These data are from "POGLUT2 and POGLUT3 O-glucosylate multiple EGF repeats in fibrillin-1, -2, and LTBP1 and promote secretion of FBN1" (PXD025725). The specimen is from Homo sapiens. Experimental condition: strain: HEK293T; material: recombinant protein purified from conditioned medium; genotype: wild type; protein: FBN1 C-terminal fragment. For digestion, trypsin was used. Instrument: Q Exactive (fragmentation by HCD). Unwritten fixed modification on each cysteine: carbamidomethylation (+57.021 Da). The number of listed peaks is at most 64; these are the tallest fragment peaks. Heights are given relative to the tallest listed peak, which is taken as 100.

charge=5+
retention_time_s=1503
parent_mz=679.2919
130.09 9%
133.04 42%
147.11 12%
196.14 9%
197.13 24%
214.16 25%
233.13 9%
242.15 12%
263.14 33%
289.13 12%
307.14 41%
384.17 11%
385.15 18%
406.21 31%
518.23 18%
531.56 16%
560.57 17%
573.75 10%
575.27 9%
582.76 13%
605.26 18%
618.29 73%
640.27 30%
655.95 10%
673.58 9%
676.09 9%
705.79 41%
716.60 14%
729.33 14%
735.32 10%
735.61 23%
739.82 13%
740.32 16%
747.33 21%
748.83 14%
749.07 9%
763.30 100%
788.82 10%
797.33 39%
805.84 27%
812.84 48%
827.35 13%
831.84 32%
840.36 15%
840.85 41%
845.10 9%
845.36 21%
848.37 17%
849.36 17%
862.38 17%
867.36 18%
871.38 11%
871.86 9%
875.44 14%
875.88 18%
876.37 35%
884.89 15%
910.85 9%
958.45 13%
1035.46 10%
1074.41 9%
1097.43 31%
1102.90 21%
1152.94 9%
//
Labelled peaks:
147.11: y1 +K
307.14: y2 +C
406.21: y3 +V
618.29: y5 +PD
747.33: y6 +E
875.44: y7 +K
1035.46: y8 +C
518.23: y8^2+
582.76: y9^2+ +E
640.27: y10^2+ +D
705.79: y11^2+ +M
763.30: y12^2+ +D
812.84: y13^2+ +V
848.37: y14^2+ +A
1074.41: y18^2+
716.60: y18^3+
1102.90: y19^2+ +G
735.61: y19^3+
242.15: b2 +QI
130.09: y1-17
289.13: y2-18
729.33: y6-18
573.75: y9-18^2+
384.17: b3-18
385.15: b3-17
845.36: b8-18
958.45: b9-18
214.16: a2
133.04: Imm-C(cam)
Match: QICPYGSGIIVGPDDSAVDMDECKEPDVCK + a potassium ion in place of a proton (+37.956 Da) (site open)
Assignment confidence: very likely
Observed mass: 3391.423 Da